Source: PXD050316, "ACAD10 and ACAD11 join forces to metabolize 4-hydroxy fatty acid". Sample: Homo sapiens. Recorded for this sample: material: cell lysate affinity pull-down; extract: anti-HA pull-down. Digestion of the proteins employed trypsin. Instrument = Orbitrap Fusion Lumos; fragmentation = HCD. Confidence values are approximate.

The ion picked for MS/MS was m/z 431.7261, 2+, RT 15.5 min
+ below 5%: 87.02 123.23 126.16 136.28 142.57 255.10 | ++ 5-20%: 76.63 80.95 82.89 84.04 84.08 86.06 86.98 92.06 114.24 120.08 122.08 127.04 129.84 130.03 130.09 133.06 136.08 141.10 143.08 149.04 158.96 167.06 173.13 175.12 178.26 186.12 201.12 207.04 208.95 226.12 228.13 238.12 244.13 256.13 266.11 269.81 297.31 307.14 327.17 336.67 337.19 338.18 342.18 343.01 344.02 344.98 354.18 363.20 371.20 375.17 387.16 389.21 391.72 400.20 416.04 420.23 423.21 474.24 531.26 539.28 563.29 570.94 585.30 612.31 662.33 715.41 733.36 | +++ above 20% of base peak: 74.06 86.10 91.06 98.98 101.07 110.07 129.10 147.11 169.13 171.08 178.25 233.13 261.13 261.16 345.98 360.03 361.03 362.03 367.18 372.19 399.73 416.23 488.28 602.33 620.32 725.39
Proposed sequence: M[Oxidation]LNVQNK
Estimated probability: 99%
Runners-up: none found
PTMs: oxidation on M1 | Theoretical neutral mass: 861.4378 Da | Precursor mass error: -0.2 ppm | Matched intensity: 34% | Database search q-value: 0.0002 | Observed mass: 861.438 Da
Ions assigned:
- 233.13: a2
- 129.10: y1-H2O
- 602.33: y5
- 86.10: imm. L/I
- 261.16: y2
- 399.73: p-CH4SO++
- 147.11: y1
- 101.07: imm. Q
- 372.19: y3-NH3
- 488.28: y4
- 261.13: b2
- 130.09: y1-NH3
- 84.08: imm. K-NH3
- 715.41: y6
- 585.30: y5-NH3
- 84.04: imm. Q-NH3
- 389.21: y3
- 371.20: y3-H2O
- 423.21: p-NH3++
- 375.17: b3
- 342.18: int(NVQ)
- 244.13: y2-NH3
- 474.24: b4